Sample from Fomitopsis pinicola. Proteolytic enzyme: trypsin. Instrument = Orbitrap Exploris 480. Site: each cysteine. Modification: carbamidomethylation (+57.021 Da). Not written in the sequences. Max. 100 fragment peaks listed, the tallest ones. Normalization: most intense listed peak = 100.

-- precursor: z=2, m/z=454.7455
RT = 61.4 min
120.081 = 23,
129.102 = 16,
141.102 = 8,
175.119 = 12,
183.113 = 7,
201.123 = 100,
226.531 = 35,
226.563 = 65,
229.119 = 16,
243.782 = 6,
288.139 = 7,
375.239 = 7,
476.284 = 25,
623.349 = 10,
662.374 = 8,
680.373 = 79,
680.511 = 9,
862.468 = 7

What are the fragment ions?
y1 (175.119) | y3 (375.239) | y4 (476.284) | y5 (623.349) | y6 (680.373) | b2 (229.119) | a2 (201.123) | imm(F) (120.081)

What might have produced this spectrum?
DLGFTLSR (confidence 99%)

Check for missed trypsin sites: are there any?
No missed sites.

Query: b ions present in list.
b2.

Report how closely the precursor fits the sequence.
A theoretical m/z of 454.7454 puts the error at +0.1 ppm.